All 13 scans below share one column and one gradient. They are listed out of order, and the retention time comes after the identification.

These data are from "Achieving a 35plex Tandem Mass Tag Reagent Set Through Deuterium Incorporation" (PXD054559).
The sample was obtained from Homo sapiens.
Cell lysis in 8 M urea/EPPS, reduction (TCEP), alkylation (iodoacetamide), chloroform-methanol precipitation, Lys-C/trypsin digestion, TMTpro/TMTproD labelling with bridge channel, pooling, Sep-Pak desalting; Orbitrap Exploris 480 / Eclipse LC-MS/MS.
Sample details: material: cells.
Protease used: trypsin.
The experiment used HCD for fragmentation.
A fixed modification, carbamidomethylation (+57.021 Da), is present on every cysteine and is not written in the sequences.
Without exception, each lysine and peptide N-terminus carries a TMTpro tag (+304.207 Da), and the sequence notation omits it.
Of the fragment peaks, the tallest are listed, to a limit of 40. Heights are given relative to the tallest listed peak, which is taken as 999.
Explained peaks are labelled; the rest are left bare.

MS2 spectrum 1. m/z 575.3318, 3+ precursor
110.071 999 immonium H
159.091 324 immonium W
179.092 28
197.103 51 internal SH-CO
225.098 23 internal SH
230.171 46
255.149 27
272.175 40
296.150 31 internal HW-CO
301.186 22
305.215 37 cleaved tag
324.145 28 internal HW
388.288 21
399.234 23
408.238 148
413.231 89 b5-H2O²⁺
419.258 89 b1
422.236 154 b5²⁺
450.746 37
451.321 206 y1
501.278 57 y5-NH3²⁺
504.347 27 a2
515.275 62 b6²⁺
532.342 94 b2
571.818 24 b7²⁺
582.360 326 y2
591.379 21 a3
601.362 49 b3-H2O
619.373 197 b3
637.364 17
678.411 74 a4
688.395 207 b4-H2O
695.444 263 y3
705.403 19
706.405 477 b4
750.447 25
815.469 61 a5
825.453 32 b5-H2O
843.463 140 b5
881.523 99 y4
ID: NLSSHWLMK (confident, 99%)
RT (min): 54.1

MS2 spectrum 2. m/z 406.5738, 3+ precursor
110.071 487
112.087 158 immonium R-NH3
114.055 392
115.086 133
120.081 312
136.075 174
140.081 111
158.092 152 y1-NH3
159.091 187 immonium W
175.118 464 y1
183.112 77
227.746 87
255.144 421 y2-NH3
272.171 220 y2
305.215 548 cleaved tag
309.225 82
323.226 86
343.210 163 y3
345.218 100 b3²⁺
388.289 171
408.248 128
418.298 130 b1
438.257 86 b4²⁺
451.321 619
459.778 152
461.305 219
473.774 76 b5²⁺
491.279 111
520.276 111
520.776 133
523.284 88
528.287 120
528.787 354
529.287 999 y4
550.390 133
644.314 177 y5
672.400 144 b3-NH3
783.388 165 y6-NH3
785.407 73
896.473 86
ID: LRDWAPR (confident, 99%)
RT (min): 28.5

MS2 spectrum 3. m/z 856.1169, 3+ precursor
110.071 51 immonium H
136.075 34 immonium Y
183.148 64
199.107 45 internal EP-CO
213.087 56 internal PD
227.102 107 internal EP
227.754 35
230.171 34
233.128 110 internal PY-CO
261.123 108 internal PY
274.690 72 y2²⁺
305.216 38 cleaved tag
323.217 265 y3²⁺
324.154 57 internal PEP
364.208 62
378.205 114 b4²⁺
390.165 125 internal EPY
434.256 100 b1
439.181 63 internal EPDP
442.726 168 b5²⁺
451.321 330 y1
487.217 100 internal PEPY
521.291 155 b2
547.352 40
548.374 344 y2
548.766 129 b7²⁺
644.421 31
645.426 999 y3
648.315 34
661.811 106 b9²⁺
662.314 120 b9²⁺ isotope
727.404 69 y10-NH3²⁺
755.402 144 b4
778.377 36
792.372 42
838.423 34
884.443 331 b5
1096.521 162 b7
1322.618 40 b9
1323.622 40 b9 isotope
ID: ESPHEPDPEPYEPIPPK (confident, 99%)
RT (min): 43.0

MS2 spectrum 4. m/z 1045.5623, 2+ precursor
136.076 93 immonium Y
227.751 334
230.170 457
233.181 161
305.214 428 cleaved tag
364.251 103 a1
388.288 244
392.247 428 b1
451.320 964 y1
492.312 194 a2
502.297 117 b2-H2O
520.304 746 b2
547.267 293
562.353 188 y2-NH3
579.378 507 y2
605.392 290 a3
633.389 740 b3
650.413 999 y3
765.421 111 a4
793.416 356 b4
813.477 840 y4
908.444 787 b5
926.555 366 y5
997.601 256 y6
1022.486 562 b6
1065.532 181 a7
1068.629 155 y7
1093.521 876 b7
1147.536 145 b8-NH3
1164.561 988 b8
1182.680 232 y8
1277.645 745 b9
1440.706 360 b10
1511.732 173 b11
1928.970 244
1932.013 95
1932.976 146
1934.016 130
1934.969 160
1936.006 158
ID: SQICDNAALYAQK (confident, 99%)
RT (min): 42.3

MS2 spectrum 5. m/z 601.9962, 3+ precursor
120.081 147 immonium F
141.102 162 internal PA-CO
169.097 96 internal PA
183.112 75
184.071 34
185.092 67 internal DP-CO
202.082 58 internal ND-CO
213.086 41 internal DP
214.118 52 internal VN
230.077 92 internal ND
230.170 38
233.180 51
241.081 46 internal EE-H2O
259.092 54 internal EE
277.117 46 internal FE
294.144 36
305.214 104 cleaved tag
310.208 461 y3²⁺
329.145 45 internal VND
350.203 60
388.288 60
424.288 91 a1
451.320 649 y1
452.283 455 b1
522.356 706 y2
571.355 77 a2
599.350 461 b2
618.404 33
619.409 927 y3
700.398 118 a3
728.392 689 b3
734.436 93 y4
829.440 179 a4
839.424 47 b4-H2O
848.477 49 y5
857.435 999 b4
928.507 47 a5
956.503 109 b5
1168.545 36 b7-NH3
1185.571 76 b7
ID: FFEEVNDPAK (confident, 99%)
RT (min): 60.5

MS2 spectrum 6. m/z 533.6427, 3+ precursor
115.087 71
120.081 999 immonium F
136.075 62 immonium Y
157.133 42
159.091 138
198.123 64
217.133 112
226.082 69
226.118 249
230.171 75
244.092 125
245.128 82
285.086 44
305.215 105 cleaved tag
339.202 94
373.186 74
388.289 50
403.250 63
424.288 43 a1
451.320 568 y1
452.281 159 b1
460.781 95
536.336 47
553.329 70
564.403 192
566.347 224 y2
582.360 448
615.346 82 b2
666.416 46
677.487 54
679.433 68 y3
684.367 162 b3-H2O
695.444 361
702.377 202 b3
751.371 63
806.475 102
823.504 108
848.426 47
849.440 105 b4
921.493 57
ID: FYSFALDK (confident, 99%)
RT (min): 73.0

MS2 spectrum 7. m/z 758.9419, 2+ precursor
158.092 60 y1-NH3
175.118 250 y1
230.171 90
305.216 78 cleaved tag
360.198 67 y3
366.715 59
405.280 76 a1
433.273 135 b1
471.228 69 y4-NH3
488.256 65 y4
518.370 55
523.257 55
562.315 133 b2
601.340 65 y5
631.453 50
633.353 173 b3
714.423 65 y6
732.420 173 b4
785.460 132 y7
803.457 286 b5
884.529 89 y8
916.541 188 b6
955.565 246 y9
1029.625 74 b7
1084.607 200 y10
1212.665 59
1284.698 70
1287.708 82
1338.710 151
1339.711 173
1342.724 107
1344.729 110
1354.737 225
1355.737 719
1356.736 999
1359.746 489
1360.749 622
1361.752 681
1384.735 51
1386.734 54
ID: QEAVALLQGQR (confident, 99%)
RT (min): 43.9

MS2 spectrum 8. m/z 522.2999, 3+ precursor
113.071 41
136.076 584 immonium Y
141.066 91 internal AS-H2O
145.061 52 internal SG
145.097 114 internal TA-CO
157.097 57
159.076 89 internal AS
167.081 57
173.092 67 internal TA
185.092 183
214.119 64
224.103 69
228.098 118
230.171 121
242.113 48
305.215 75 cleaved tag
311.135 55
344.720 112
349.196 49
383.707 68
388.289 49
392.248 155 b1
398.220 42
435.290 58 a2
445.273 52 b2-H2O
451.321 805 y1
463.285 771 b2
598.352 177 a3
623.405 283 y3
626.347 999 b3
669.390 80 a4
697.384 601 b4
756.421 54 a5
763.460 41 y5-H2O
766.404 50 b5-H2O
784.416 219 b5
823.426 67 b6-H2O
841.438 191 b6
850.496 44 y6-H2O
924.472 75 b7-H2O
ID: SAYASGTTAK (confident, 99%)
RT (min): 17.1

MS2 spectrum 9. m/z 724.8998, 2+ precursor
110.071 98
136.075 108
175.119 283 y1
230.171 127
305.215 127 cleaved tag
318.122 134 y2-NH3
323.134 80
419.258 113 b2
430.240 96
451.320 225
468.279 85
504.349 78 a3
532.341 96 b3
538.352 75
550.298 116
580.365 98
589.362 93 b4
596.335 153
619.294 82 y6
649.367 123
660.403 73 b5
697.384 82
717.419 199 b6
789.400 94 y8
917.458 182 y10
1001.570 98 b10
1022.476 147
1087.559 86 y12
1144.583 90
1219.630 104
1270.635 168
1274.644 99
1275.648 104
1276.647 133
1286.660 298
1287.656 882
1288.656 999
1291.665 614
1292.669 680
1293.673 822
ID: GGIGAGLGGGLCR (confident, 99%)
RT (min): 39.2

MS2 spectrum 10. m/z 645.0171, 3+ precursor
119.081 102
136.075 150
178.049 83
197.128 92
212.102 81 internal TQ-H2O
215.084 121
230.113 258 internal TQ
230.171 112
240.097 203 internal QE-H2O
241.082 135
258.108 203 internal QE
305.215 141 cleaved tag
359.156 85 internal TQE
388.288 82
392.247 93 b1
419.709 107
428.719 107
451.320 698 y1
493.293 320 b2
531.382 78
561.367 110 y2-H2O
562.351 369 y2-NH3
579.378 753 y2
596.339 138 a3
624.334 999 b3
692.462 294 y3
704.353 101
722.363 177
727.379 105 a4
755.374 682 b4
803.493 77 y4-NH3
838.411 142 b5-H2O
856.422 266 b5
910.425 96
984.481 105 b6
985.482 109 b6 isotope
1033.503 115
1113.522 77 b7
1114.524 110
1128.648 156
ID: STMMTQEQIQK (confident, 99%)
RT (min): 36.3

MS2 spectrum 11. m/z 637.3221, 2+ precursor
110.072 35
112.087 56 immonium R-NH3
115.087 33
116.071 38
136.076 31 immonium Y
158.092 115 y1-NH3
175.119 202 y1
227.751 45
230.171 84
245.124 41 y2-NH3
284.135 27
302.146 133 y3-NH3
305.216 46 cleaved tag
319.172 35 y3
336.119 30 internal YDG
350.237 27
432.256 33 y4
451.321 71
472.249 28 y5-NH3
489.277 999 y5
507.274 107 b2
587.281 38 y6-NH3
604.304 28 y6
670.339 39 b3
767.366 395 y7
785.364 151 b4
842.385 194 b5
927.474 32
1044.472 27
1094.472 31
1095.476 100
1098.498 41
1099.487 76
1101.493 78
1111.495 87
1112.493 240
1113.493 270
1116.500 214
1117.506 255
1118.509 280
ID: SDYDGIGSR (confident, 99%)
RT (min): 15.8

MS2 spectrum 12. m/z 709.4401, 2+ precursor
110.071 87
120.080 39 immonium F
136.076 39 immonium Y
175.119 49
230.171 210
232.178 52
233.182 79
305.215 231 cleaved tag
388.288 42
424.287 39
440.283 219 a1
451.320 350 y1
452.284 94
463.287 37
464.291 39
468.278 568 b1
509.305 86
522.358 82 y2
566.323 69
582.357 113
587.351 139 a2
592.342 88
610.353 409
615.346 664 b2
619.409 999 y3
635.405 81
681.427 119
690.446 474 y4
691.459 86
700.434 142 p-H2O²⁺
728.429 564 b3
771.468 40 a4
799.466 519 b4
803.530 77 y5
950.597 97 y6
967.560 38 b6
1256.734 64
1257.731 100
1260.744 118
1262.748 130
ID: YFIAPAK (confident, 99%)
RT (min): 54.4

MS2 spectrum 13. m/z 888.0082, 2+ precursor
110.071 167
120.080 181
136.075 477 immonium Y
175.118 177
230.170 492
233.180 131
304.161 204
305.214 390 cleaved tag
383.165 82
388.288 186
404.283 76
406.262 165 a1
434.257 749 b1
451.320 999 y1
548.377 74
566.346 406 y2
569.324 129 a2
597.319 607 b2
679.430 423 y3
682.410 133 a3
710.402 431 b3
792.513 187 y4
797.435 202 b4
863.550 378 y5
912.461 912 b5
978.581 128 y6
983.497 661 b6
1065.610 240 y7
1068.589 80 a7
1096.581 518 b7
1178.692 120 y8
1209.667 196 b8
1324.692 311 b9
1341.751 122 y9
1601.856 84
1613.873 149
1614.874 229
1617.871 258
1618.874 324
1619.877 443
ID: EYLSDALLDK (confident, 99%)
RT (min): 69.9